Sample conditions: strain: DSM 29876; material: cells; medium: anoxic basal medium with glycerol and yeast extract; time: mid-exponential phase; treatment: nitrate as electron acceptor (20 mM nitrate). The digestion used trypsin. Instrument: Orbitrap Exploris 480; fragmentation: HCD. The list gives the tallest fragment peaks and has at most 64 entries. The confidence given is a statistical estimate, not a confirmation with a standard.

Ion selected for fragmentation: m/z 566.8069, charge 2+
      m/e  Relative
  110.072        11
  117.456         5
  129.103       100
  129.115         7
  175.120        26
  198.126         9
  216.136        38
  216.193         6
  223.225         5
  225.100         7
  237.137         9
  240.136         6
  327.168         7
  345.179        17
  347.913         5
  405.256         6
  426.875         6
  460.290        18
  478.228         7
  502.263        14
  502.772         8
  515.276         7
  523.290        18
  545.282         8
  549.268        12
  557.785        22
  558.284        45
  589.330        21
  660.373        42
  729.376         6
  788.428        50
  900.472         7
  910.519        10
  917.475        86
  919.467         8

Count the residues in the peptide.
A total of 10 residues.

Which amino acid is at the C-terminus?
That is arginine (R).

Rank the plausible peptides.
SKEQAESVVR - very high

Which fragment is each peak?
R immonium at 129.12; y1 at 175.12; b2-H2O at 198.13; b2 at 216.14; b3-H2O at 327.17; b3 at 345.18; y4 at 460.29; y9++ at 523.29; y5 at 589.33; y6 at 660.37; y7 at 788.43; y8 at 917.48